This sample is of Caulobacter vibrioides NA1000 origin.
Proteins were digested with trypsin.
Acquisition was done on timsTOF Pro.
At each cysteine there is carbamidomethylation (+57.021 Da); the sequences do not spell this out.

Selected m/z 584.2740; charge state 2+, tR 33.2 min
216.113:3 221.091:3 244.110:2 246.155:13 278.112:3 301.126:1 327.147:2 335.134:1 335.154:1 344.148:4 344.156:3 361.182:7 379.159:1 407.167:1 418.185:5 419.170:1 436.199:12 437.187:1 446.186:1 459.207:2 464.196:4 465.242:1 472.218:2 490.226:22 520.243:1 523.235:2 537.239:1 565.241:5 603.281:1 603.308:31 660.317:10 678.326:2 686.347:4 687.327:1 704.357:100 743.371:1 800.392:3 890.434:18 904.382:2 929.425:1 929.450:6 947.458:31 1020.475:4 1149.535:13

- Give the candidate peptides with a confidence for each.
  GYGWTIEDAR, 0.99

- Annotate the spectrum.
  246.16  y2
361.18  y3
490.23  y4
603.31  y5
704.36  y6
890.43  y7
947.46  y8
221.09  b2
278.11  b3
464.20  b4
565.24  b5
678.33  b6
344.16  y3-NH3
472.22  y4-H2O
686.35  y6-H2O
687.33  y6-NH3
929.45  y8-H2O
446.19  b4-H2O
660.32  b6-H2O
904.38  b8-H2O
436.20  a4
216.11  int(GW-CO)
244.11  int(GW)
459.21  int(TIED)

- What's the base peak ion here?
  Assignment for m/z 704.357: y6, i.e. the last 6 residues (TIEDAR), charge 1+.

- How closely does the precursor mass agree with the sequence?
  m/z calculated: 584.2751. Resulting error: -1.9 ppm.

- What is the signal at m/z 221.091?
  The annotation at m/z 221.091 is b2, which stands for the first 2 residues (GY), charge 1+.